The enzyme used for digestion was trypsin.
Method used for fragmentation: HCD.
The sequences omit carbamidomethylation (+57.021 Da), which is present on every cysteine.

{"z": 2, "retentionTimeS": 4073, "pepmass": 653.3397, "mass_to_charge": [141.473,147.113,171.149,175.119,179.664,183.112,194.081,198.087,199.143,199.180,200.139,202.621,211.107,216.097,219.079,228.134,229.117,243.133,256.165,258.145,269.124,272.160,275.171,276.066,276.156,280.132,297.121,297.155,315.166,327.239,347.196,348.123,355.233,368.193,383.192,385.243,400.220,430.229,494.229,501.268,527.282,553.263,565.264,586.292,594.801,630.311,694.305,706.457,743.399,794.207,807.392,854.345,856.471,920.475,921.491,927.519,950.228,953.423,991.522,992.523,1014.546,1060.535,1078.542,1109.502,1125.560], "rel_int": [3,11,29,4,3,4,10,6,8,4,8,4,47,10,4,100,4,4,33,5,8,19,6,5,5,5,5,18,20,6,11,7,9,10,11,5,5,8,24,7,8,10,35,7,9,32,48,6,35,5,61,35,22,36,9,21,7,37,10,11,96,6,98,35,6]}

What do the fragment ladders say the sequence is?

Neutral precursor mass: 1304.665 Da, from m/z 653.3397 at charge 2+.

Beginning at water plus a proton (19.018), read the y ions from the C-terminus:
y1 147.113: +128.095 = K
y2 276.156: +129.043 = E
y3 347.196: +71.040 = A
y4 494.229: +147.033 = M(+15.99)
y5 565.264: +71.035 = A
y6 694.305: +129.041 = E
y7 807.392: +113.087 = L/I
y8 920.475: +113.083 = L/I
y9 991.522: +71.047 = A
y10 1078.542: +87.020 = S
Delta mass, final y ion to intact peptide (MH+): 227.13 = a gap that fits A + R, or L/I + N, or Q + V (order open)

The b ions, taken from the N-terminus, build up from a proton (1.007):
b2 228.134: +227.127 = a gap that fits A + R, or L/I + N, or Q + V (order open)
b3 315.166: +87.032 = S

Combined: <227.127>SALLEAM(ox)AEK. These steps give only the mass of each gap. L is written for L/I.

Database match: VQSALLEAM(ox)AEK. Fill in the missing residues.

227.127 = VQ (calculated 227.127)
Whole peptide: calculated 1304.665 Da, measured 1304.665.

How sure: firm, 99%
Marked peaks: y(1) 147.113, y(2) 276.156, y(3) 347.196, y(4) 494.229, y(5) 565.264, y(6) 694.305, y(7) 807.392, y(8) 920.475, y(9) 991.522, y(10) 1078.542, b(2) 228.134, b(3) 315.166, y(2)-H2O 258.145, y(4)-CH4SO 430.229, y(5)-CH4SO 501.268, y(6)-CH4SO 630.311, y(8)-CH4SO 856.471, y(9)-CH4SO 927.519, y(10)-CH4SO 1014.546, y(10)-H2O 1060.535, y(11)-H2O(2+) 594.801, b(2)-NH3 211.107, b(3)-H2O 297.155, b(4)-H2O 368.193, a(2) 200.139, QS-H2O internal 198.087, QS internal 216.097, AM(ox) internal 219.079, LE internal 243.133, SAL internal 272.160, EAM(ox) internal 348.123, SALL internal 385.243, QSAL internal 400.220, y(9) isotope 992.523
Probable second peptide in the scan: VVGVVGEDYDQK, 2+, precursor 654.33. Ions: b(2) 199.143, b(3) 256.165, y(2) 275.171, b(4) 355.233, y(4) 553.263, y(8) 953.423